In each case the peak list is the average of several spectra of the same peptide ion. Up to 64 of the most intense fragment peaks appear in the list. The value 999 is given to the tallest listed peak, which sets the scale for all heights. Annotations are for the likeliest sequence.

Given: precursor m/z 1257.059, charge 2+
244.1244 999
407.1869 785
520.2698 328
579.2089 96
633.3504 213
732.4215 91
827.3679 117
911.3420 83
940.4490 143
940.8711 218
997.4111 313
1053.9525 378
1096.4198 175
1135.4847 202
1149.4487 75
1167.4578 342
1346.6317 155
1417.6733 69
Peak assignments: y2 (244.12), y3 (407.19), y4 (520.27), b4 (579.21), y5 (633.35), y6 (732.42), b8 (911.34), b10 (1096.42), b11-H2O (1149.45), b11 (1167.46), y12 (1346.63), y13 (1417.67)
Best match: WNYDGSSTGQAPGEDSEVILYPQ
Match probability: 90%
Mods: none | Matched intensity: 71% | Bond coverage: 9 of 22 | Order taken from the database: W1-D4, G5-T8, G9-Q10, P12-E17, P22-Q23

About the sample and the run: Organism: Zea mays. For these spectra the fragmentation method was CID.